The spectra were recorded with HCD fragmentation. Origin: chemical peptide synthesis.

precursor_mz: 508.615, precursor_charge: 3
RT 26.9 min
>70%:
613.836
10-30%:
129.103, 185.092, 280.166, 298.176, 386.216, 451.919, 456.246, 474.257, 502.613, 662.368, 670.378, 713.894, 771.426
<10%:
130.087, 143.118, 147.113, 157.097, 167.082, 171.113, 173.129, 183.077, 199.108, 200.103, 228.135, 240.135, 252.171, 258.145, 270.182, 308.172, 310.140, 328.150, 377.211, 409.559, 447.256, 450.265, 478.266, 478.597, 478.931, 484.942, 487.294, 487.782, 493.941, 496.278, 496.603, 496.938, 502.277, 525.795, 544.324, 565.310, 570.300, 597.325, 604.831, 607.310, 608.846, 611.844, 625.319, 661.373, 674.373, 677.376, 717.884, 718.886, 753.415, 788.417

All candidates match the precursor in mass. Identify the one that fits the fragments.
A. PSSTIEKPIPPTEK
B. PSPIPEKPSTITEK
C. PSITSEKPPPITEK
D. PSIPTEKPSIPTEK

Answer D: PSIPTEKPSIPTEK.

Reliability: very high
Annotated peaks:
y11²⁺	613.836
y7²⁺	386.216
precursor-H2O³⁺	502.613
y7	771.426
b2	185.092
y13²⁺	713.894
y1-H2O	129.103
b3-H2O	280.166
y12²⁺	670.378
b3	298.176
y4	474.257
y4-H2O	456.246
y11-H2O²⁺	604.831
b2-H2O	167.082
b6	625.319
b7	753.415
int PTE	328.150
y1	147.113
a2	157.097
b6-H2O	607.310
y8²⁺	450.265
int PTE-H2O	310.140
y10²⁺	565.310
y6	674.373
b7²⁺	377.211
int PT-CO	171.113
a3	270.182
y1-NH3	130.087
y2-H2O	258.145
a6	597.325
b5	496.278
y12-H2O²⁺	661.373
y11³⁺	409.559
int PT	199.108
y12³⁺	447.256
b10²⁺	525.795
b5-H2O	478.266